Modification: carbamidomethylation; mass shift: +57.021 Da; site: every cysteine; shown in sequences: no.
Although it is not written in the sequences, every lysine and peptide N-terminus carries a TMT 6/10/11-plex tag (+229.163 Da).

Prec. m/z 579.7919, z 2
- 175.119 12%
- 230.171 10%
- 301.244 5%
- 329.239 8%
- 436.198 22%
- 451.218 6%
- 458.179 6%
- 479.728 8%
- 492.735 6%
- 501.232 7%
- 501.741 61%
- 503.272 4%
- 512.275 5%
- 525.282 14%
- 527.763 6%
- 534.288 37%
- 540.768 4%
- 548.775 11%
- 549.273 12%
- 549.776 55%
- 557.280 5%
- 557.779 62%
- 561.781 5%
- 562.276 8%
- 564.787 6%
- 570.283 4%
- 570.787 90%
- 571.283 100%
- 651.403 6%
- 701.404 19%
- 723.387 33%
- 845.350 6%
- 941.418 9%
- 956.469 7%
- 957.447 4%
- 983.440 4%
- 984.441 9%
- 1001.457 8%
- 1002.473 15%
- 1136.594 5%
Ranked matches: no reliable match

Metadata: The sample was obtained from Chlamydomonas reinhardtii. Conditions of this sample: material: extracellular vesicles from culture medium. Enzymatic digestion was performed using trypsin. Peptides were fragmented with HCD and the spectra were recorded on Orbitrap Fusion.